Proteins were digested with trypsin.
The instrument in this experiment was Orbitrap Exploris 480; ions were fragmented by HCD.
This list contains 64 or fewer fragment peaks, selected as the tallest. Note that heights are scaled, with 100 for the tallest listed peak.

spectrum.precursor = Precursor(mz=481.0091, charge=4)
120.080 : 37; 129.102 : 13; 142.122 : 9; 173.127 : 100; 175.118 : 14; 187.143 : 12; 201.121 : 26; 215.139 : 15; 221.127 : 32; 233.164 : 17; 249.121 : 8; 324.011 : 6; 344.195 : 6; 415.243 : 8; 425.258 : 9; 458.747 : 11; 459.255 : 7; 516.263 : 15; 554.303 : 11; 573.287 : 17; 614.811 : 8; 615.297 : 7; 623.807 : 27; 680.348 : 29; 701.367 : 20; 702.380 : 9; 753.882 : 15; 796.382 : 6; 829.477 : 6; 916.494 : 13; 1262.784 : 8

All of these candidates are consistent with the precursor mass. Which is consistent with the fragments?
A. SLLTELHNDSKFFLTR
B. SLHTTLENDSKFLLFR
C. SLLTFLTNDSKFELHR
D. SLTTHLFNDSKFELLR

SLLTFLTNDSKFELHR, labeled C. Matched b and y ion counts: 3 for A, 2 for B, 12 for C and 2 for D.

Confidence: near certain, 99%
Labelled peaks: 175.118 -> y_1 | 425.258 -> y_3 | 554.303 -> y_4 | 701.367 -> y_5 | 916.494 -> y_7 | 458.747 -> y_7 2+ | 516.263 -> y_8 2+ | 573.287 -> y_9 2+ | 623.807 -> y_10 2+ | 680.348 -> y_11 2+ | 753.882 -> y_12 2+ | 201.121 -> b_2 | 615.297 -> y_10-NH3 2+ | 173.127 -> a_2 | 187.143 -> LT-CO internal | 215.139 -> LT internal | 221.127 -> TF-CO internal | 249.121 -> TF internal | 120.080 -> imm F